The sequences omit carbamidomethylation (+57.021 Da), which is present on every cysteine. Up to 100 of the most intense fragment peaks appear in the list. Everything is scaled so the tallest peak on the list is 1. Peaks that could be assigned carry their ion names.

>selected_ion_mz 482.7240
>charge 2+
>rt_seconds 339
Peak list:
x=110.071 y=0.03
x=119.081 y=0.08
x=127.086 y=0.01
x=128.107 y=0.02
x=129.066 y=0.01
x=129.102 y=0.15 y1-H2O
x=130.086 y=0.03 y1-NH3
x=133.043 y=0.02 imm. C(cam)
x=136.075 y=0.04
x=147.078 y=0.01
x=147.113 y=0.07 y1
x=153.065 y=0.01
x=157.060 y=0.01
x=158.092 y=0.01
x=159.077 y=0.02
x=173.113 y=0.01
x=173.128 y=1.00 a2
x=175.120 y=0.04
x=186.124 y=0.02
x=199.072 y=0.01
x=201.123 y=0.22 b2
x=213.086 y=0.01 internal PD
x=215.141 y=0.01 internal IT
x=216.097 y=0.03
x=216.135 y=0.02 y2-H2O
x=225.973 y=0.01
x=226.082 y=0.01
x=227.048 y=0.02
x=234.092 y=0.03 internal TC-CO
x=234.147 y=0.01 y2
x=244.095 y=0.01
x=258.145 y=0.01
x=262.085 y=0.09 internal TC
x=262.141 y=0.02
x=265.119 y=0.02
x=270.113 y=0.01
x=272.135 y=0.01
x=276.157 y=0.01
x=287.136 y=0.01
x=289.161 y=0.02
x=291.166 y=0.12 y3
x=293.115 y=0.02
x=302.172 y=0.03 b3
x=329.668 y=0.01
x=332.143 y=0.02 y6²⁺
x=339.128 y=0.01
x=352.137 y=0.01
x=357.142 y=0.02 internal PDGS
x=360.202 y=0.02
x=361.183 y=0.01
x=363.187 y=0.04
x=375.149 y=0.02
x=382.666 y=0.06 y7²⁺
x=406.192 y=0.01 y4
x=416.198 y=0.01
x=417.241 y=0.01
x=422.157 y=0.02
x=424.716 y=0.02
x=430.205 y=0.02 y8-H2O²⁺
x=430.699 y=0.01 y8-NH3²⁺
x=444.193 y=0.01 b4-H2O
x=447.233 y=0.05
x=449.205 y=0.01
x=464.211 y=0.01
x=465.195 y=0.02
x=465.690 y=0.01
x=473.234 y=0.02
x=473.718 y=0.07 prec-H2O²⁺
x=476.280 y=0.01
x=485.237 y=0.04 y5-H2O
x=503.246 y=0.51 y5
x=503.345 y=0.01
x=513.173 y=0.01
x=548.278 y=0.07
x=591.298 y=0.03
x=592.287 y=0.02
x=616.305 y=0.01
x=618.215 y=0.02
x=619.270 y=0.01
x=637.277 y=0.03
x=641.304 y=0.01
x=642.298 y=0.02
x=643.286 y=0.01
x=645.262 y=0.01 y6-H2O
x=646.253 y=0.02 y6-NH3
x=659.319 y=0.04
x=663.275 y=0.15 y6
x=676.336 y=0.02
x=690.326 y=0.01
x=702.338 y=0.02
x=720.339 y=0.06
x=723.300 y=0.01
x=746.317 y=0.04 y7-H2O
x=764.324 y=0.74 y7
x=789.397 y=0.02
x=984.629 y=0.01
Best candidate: SITCPDGSK (high, 99%)
Mods: only the fixed ones
Chemical formula: C38H65N11O16S
Monoisotopic mass: 963.4331 Da
Precursor mass error: +0.3 ppm
Bonds covered: 7 of 8
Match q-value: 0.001
Neutral mass: 963.433 Da

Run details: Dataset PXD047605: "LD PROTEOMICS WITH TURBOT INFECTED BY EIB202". Source organism: Scophthalmus maximus. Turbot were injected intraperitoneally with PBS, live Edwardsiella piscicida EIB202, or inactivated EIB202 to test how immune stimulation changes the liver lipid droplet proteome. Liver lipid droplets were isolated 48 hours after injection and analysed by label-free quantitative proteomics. Sample conditions: material: liver lipid droplets; time: 48 hours post-injection; treatment: PBS injection (control). Cleaved with trypsin. Setup: Q Exactive HF, HCD.